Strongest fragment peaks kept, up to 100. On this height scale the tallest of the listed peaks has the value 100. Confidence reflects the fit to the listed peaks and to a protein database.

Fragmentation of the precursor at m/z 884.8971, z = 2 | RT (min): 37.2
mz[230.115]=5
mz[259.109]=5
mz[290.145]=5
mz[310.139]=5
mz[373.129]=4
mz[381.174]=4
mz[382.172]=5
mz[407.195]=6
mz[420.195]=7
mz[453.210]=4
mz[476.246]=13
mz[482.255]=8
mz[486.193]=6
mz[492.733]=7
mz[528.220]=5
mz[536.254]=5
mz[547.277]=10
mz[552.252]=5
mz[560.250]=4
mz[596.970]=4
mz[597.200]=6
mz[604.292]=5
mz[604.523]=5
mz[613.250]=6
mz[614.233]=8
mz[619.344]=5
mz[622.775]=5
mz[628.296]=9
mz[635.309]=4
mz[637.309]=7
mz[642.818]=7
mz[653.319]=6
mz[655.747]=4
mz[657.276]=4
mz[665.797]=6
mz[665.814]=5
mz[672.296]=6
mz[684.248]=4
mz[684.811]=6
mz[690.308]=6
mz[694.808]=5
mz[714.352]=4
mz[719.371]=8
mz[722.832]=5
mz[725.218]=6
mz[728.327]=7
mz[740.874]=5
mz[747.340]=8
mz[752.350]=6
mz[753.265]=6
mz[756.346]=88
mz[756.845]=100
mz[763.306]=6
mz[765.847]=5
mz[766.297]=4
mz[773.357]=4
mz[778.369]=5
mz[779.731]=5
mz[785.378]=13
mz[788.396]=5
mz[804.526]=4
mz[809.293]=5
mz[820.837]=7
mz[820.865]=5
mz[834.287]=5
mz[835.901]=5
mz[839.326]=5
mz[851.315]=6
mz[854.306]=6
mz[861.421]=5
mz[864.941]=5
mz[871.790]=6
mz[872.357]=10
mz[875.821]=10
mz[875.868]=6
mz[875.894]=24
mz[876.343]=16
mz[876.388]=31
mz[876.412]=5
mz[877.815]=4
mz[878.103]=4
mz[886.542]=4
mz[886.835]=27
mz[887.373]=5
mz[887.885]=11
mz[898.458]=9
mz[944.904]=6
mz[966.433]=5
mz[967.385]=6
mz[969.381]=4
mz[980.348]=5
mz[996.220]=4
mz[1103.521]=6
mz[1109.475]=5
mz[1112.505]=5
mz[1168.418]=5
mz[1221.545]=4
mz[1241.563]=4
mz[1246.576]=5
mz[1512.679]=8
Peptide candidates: {"QEPGSNEEIKEFAAGY": "very strong, 99%"}
Molecular formula: C77H113N19O29
Mass error: -8.8 ppm
Bond coverage: 10 of 15
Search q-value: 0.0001
Specificity: one end was not made by the enzyme
Residues the ladder does not order: P3-N6, G15-Y16
Matched peaks: 310.139 = y3, 381.174 = y4, 657.276 = y6, 785.378 = y7, 898.458 = y8, 756.346 = y14²⁺, 820.865 = y15²⁺, 613.250 = b6, 1112.505 = b10, 1241.563 = b11, 694.808 = b12²⁺, 765.847 = b14²⁺, 747.340 = y14-H2O²⁺, 854.306 = b8-NH3, 967.385 = b9-NH3, 1512.679 = b14-H2O, 756.845 = b14-H2O²⁺, 230.115 = a2, 875.894 = parent-H2O²⁺, 876.388 = parent-NH3²⁺, 290.145 = internal FAA, 373.129 = internal NEE, 476.246 = internal KEFA, 614.233 = internal PGSNEE

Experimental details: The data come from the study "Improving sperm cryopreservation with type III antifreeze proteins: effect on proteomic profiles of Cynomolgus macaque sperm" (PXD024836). Experimental condition: organism: Macaca fascicularis; material: sperm. Digestion: trypsin. Acquisition was done on timsTOF Pro.